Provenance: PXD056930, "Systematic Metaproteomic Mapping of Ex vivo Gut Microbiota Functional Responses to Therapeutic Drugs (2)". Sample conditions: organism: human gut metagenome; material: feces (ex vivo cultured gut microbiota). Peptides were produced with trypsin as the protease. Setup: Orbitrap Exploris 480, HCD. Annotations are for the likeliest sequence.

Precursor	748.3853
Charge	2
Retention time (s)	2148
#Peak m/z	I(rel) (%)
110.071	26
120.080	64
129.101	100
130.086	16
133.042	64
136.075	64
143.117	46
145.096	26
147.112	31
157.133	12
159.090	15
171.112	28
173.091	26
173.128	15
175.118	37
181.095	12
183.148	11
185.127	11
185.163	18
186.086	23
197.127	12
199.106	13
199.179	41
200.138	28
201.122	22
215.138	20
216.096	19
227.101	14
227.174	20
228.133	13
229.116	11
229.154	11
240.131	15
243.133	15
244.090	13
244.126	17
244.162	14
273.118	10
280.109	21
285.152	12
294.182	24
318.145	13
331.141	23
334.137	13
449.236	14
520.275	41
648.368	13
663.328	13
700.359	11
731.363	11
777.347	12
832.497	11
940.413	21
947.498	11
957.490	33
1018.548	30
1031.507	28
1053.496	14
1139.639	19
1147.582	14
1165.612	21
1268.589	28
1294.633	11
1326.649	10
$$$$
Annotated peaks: 129.101 y1-H2O+; 120.080 imm(F); 133.042 imm(C(cam)); 143.117 a2+; 520.275 y4+; 147.112 y1+; 1018.548 y9+; 171.112 b2+; 294.182 y2+; 331.141 b3+; 1165.612 y10+; 130.086 y1-NH3+; 663.328 y11++; 334.137 int(FGE); 648.368 y5+; 832.497 y7+
Proposed sequence: AVC(+57.02)FGEALKPEFK (prob. 99%)
Mods: carbamidomethylation on C3 | Formula: C69H106N16O19S | Error: +1.3 ppm | Intensity explained: 38% | Order not shown by the fragments: A1-V2, G5-E6, A7-L8, P10-E11